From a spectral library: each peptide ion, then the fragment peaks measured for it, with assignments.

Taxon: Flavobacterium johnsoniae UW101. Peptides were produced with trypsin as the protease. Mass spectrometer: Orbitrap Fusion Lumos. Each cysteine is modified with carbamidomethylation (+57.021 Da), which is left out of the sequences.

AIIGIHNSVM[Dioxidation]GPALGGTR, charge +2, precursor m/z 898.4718
- 157.132 <235> <a2>
- 175.118 <90> <y1>
- 185.127 <181> <b2>
- 207.086 <34>
- 235.081 <34>
- 242.148 <98> <int(ALG)>
- 251.149 <50> <int(IH)>
- 252.108 <196> <int(HN)>
- 253.189 <49>
- 284.195 <37> <int(IIG)>
- 290.170 <36>
- 298.211 <50> <b3>
- 308.170 <74> <int(GIH)>
- 312.190 <76>
- 327.237 <118> <a4>
- 333.187 <31> <y3>
- 339.139 <32> <int(HNS)>
- 355.232 <358> <b4>
- 373.181 <32> <y4-NH3>
- 389.147 <33> <int(M[Dioxidation]GPA)>
- 390.207 <148> <y4>
- 393.258 <50>
- 401.201 <31>
- 421.254 <47> <int(IGIH)>
- 422.212 <29> <int(GIHN)>
- 440.320 <64> <a5>
- 468.315 <38> <b5>
- 492.290 <31>
- 503.290 <57> <y5>
- 577.379 <62> <a6>
- 601.237 <37>
- 605.373 <84> <b6>
- 623.302 <40>
- 655.814 <45> <y13-H2O^2>
- 656.307 <99> <y13-NH3^2>
- 664.818 <274> <y13^2>
- 671.379 <103> <y7>
- 711.375 <29> <y8-NH3>
- 719.416 <37> <b7>
- 728.400 <205> <y8>
- 749.869 <54> <y15^2>
- 797.902 <43> <y16-NH3^2>
- 806.417 <59> <y16^2>
- 826.346 <28>
- 880.414 <83>
- 881.399 <174>
- 889.963 <33> <p-NH3^2>
- 891.430 <317> <y9>
- 990.497 <254> <y10>
- 1059.518 <49> <y11-H2O>
- 1077.528 <683> <y11>
- 1157.518 <37>
- 1173.559 <36> <y12-H2O>
- 1174.545 <156> <y12-NH3>
- 1191.569 <999> <y12>
- 1202.537 <53>
- 1310.615 <35> <y13-H2O>
- 1311.602 <98> <y13-NH3>
- 1328.626 <674> <y13>
- 1339.596 <44>
- 1441.709 <45> <y14>
- 1442.713 <45> <y14 iso1>
- 1498.731 <221> <y15>
- 1611.807 <48> <y16>
P(correct): 90%

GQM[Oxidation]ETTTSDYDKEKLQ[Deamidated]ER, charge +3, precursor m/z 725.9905
- 169.060 <502> <b2-NH3>
- 169.590 <97>
- 175.118 <416> <y1>
- 178.220 <199>
- 185.091 <142> <int(TT-H2O)>
- 186.086 <723> <b2>
- 203.102 <154> <int(TT)>
- 203.204 <97>
- 234.086 <137>
- 249.089 <148> <int(M[Oxidation]E-CO)>
- 259.073 <212> <int(M[Oxidation]E-H2O)>
- 277.084 <338> <int(M[Oxidation]E)>
- 302.225 <99>
- 304.160 <677> <y2>
- 316.095 <187> <b3-NH3>
- 333.121 <181> <b3>
- 355.036 <122>
- 378.129 <112> <int(M[Oxidation]ET)>
- 427.501 <112>
- 433.202 <213> <y3>
- 462.169 <157>
- 466.262 <382> <y7^2>
- 529.476 <106>
- 546.286 <449> <y4>
- 570.273 <98>
- 605.305 <536> <y9^2>
- 614.720 <109>
- 625.806 <161>
- 635.122 <111>
- 643.637 <124>
- 662.825 <310> <y10^2>
- 674.314 <214>
- 674.380 <511> <y5>
- 693.315 <182>
- 698.659 <117>
- 699.332 <129>
- 704.653 <135> <p-CH4SO^3>
- 705.326 <169>
- 706.334 <664> <y11^2>
- 708.827 <151>
- 709.323 <158>
- 714.981 <136>
- 717.830 <566>
- 756.858 <672> <y12^2>
- 803.421 <534> <y6>
- 807.383 <840> <y13^2>
- 857.904 <999> <y14^2>
- 913.427 <295> <y15-H2O^2>
- 913.925 <421> <y15-H2O^2 iso1>
- 914.415 <194>
- 922.425 <560> <y15^2>
- 922.929 <711> <y15^2 iso1>
- 931.514 <477> <y7>
- 963.943 <461> <y16-CH4SO^2>
- 995.941 <285> <y16^2>
- 1046.543 <316> <y8>
- 1209.596 <215> <y9>
- 1210.591 <258> <y9 iso1>
- 1212.569 <192>
- 1324.626 <228> <y10>
- 1325.636 <261> <y10 iso1>
- 1411.662 <478> <y11>
- 1512.711 <278> <y12>
- 1972.609 <137>
P(correct): 99%